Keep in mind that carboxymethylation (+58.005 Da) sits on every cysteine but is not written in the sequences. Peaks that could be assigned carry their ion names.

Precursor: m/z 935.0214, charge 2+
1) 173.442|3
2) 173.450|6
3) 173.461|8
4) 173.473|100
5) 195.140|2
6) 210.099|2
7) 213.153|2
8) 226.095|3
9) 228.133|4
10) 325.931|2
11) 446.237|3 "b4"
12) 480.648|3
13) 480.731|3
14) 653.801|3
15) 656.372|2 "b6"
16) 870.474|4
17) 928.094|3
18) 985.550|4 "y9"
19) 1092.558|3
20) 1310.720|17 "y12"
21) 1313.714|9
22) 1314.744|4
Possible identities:
1. FLQGLPVEPALLSDELK (probable, 90%)
Elemental formula: C87H141N19O26
Error: -0.7 ppm
Bond coverage: 4 of 16
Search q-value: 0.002
Taxon: Sus scrofa
Neutral mass: 1868.028 Da
Stretches of unproven order: F1-G4, V7-E8, P9-K17

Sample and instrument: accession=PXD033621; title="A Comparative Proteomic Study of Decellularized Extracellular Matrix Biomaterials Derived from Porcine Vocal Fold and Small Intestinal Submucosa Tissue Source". Species of origin: Sus scrofa. Experimental condition: material: vocal fold; treatment: decellularized. Peptides were generated by digestion with trypsin. Acquisition was done on Orbitrap Fusion.